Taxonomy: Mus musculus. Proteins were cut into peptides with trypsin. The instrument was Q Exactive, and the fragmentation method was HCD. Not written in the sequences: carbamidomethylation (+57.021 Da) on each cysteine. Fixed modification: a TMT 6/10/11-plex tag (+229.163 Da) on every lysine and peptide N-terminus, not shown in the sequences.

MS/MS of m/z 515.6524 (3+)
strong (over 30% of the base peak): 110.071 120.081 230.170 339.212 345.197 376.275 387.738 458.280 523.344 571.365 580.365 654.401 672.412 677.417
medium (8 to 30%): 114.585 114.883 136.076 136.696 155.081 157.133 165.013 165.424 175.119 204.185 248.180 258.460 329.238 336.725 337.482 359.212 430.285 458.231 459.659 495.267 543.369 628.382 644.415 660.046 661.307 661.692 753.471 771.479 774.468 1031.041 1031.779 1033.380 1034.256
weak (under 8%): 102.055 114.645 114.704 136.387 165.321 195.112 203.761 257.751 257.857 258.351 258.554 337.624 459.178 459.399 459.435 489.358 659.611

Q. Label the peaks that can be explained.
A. 376.275 = y1, 523.344 = y2, 580.365 = y3, 677.417 = y4, 339.212 = y4^2, 774.468 = y5, 387.738 = y5^2, 345.197 = b1, 458.280 = b2, 571.365 = b3, 672.412 = b4, 771.479 = b5, 654.401 = b4-18, 753.471 = b5-18, 430.285 = a2, 543.369 = a3, 644.415 = a4, 155.081 = int PG, 195.112 = int PP, 120.081 = Imm-F, 230.170 = cleaved tag

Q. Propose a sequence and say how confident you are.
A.
#1 DLLTVPPGFK, probability 99%

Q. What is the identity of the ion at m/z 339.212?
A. The peak at m/z 339.212 is assigned to y4^2, which represents the last 4 residues (PGFK), charge 2+.

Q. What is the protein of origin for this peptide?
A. Superkiller complex protein 2 (Skic2, Q6NZR5), residues 182 to 191; number of other genes with the same peptide: 1.

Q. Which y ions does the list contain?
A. y1, y2, y3, y4 and y5.

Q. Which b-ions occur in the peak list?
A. b1, b2, b3, b4 and b5.